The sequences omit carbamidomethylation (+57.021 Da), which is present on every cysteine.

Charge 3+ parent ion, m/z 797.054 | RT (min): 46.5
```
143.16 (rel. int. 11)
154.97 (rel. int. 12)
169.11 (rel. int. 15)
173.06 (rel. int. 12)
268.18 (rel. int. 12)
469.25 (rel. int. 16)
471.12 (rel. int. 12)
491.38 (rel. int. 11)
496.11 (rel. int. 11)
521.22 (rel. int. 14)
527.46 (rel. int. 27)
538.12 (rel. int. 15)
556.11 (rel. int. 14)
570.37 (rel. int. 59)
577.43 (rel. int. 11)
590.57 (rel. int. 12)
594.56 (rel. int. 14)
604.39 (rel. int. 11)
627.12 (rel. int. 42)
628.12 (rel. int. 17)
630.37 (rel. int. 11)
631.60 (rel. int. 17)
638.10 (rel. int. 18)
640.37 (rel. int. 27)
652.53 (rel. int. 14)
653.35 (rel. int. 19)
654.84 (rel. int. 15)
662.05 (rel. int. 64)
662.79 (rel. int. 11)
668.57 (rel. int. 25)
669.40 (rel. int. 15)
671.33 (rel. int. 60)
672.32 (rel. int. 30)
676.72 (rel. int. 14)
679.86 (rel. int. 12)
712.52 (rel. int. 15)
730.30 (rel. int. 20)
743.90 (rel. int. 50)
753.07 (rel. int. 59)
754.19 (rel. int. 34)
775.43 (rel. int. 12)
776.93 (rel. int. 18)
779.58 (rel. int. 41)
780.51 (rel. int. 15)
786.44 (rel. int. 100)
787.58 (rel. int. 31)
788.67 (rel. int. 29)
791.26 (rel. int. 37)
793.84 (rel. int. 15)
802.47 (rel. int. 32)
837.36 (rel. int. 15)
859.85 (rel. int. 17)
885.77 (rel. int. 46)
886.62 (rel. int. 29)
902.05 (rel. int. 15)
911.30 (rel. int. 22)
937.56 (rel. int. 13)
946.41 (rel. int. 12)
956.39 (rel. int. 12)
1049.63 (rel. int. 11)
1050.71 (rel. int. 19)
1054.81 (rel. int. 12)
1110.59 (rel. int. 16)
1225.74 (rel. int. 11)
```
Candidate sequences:
1) MDDHKPIETPDGPAVDTPGIGAR [99%]
PTMs: none
Elemental formula: C101H161N29O36S
Intensity explained: 58%
Cleavages seen: 13 of 22
Source protein: Sulfite reductase [NADPH] hemoprotein beta-component (cysI, A9W4X6)
Residues: 1-23
Order taken from the database: M1-H4, P6-I7, P18-R23
Annotation:
```
143.16 (rel. int. 11) unknown
154.97 (rel. int. 12) unknown
169.11 (rel. int. 15) unknown
173.06 (rel. int. 12) unknown
268.18 (rel. int. 12) unknown
469.25 (rel. int. 16) unknown
471.12 (rel. int. 12) unknown
491.38 (rel. int. 11) unknown
496.11 (rel. int. 11) unknown
521.22 (rel. int. 14) unknown
527.46 (rel. int. 27) y11 2+
538.12 (rel. int. 15) unknown
556.11 (rel. int. 14) y12 2+
570.37 (rel. int. 59) y6
577.43 (rel. int. 11) unknown
590.57 (rel. int. 12) unknown
594.56 (rel. int. 14) unknown
604.39 (rel. int. 11) unknown
627.12 (rel. int. 42) b5
628.12 (rel. int. 17) b5 iso1
630.37 (rel. int. 11) unknown
631.60 (rel. int. 17) unknown
638.10 (rel. int. 18) unknown
640.37 (rel. int. 27) b11 2+
652.53 (rel. int. 14) unknown
653.35 (rel. int. 19) unknown
654.84 (rel. int. 15) unknown
662.05 (rel. int. 64) y14 2+
662.79 (rel. int. 11) unknown
668.57 (rel. int. 25) unknown
669.40 (rel. int. 15) unknown
671.33 (rel. int. 60) y7
672.32 (rel. int. 30) y7 iso1
676.72 (rel. int. 14) unknown
679.86 (rel. int. 12) unknown
712.52 (rel. int. 15) y15 2+
730.30 (rel. int. 20) unknown
743.90 (rel. int. 50) b14-H2O 2+
753.07 (rel. int. 59) b14 2+
754.19 (rel. int. 34) unknown
775.43 (rel. int. 12) unknown
776.93 (rel. int. 18) y16 2+
779.58 (rel. int. 41) unknown
780.51 (rel. int. 15) unknown
786.44 (rel. int. 100) y8
787.58 (rel. int. 31) y8 iso1
788.67 (rel. int. 29) unknown
791.26 (rel. int. 37) p-H2O 3+
793.84 (rel. int. 15) unknown
802.47 (rel. int. 32) b15 2+
837.36 (rel. int. 15) b7
859.85 (rel. int. 17) b16 2+
885.77 (rel. int. 46) y9
886.62 (rel. int. 29) y9 iso1
902.05 (rel. int. 15) unknown
911.30 (rel. int. 22) unknown
937.56 (rel. int. 13) unknown
946.41 (rel. int. 12) y19 2+
956.39 (rel. int. 12) y10
1049.63 (rel. int. 11) unknown
1050.71 (rel. int. 19) unknown
1054.81 (rel. int. 12) unknown
1110.59 (rel. int. 16) y12
1225.74 (rel. int. 11) y13
```

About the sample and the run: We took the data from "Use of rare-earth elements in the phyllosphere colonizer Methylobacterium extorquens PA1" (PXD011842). In terms of species, the sample is from Methylorubrum extorquens PA1. Recorded for this sample: strain: PA1; material: bacterial cells; setting: in planta (Arabidopsis thaliana phyllosphere). Proteins were proteolysed with trypsin. MS instrument: Orbitrap Fusion | fragmentation: HCD. Fragment masses are of low resolution, good to about 0.5 m/z.